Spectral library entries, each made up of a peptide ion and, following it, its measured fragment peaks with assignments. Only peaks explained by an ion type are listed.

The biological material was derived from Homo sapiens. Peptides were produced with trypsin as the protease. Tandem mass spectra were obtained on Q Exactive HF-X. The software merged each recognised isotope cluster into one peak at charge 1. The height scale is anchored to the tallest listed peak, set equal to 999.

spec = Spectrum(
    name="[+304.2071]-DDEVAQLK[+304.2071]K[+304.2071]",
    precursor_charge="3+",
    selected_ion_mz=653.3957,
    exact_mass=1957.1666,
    ions=[(305.21, 710, "intact tag"), (420.24, 430, "b1"), (451.32, 999, "y1"), (535.27, 697, "b2"), (664.31, 972, "b3"), (735.39, 225, "a4"), (763.38, 672, "b4"), (834.42, 619, "b5"), (883.62, 228, "y2"), (962.48, 727, "b6"), (1075.56, 353, "b7"), (1507.86, 222, "b8"), (1958.18, 855, "p")]
)
Probability: 0.99

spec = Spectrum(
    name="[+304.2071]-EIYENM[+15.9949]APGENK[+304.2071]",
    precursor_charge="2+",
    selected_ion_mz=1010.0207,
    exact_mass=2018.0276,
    ions=[(305.21, 166, "intact tag"), (406.26, 79, "a1"), (434.26, 465, "b1"), (451.32, 340, "y1"), (519.35, 88, "a2"), (547.34, 277, "b2"), (565.36, 162, "y2"), (682.41, 74, "a3"), (710.41, 166, "b3"), (830.46, 103, "y5-H2O"), (839.45, 219, "b4"), (848.48, 999, "y5"), (919.52, 162, "y6"), (953.49, 245, "b5"), (1002.56, 65, "y7-CH4SO"), (1036.53, 196, "b6-CH4SO"), (1100.52, 88, "b6"), (1107.57, 189, "b7-CH4SO"), (1116.60, 62, "y8-CH4SO"), (1171.56, 80, "b7")]
)
Probability: 0.99